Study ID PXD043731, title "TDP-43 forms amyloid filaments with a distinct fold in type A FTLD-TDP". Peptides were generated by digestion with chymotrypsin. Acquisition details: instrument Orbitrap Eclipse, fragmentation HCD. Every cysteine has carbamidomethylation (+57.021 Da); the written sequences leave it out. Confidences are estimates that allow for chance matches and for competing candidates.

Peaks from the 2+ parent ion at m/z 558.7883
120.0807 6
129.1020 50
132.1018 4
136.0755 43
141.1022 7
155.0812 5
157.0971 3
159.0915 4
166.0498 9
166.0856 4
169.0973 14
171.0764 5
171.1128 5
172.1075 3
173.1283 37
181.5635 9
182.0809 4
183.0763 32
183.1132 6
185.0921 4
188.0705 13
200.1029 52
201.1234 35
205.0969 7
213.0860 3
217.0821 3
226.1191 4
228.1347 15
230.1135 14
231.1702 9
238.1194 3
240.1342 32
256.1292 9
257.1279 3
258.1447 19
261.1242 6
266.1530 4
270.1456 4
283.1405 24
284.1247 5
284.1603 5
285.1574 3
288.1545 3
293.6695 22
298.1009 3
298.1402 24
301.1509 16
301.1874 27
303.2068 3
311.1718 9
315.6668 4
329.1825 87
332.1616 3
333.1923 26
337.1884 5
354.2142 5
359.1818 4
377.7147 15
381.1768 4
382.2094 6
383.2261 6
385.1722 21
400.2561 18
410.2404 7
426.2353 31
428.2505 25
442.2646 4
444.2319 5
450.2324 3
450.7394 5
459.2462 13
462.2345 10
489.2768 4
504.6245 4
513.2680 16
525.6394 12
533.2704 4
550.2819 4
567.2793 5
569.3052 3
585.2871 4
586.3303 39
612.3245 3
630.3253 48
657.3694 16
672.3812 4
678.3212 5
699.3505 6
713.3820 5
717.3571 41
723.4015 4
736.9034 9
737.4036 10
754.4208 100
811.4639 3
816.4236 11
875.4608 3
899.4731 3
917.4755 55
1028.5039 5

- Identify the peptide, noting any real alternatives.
  #1 AQTVSPAEKW (0.99)

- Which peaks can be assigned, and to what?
  int QTV 329.18, y8 917.48, b2 200.10, y5 630.33, y6 717.36, b2-NH3 183.08, int PAEK 426.24, y2 333.19, int PAE 298.14, b3-H2O 283.14, int SPAE 385.17, b3 301.15, y7 816.42, y3 462.23, int QTV-H2O 311.17, int SPA 256.13, y1 205.10, b4-H2O 382.21, y6-H2O 699.35, y9-NH3 1028.50, int VSP 284.16, b3-NH3 284.12, b6-NH3 567.28, y4 533.27, imm W 159.09, y5^2+ 315.67, int TVS-H2O 270.15, y6^2+ 359.18, a2 172.11, int TVS 288.15, y8-H2O^2+ 450.23, int SPA-H2O 238.12

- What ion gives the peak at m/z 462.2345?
  The peak at m/z 462.2345 is y3: the last 3 residues (EKW), charge 1+.

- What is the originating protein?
  Fascin (FSCN1, Q16658), residues 123 to 132.